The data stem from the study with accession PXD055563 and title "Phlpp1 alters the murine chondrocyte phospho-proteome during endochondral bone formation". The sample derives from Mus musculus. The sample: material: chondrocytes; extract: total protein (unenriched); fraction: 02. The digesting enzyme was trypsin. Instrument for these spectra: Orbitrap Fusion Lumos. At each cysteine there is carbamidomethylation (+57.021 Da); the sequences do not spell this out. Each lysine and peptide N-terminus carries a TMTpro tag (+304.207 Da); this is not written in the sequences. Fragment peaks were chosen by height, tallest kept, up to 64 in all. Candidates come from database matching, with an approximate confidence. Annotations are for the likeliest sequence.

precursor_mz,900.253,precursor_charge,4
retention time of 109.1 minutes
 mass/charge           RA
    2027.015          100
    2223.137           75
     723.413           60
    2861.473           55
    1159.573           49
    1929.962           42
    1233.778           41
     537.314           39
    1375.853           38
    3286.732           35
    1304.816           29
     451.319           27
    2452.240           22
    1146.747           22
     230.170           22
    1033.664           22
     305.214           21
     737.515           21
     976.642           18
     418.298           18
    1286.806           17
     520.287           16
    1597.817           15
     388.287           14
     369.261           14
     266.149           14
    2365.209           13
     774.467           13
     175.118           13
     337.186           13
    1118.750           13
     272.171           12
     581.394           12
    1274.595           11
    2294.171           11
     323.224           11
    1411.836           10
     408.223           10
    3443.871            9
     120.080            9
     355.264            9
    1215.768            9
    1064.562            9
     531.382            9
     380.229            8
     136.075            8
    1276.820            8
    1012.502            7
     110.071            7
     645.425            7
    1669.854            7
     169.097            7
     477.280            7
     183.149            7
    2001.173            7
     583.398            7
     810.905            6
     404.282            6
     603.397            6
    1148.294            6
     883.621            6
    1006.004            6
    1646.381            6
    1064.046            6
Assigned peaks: no assignments
Best candidate: unidentified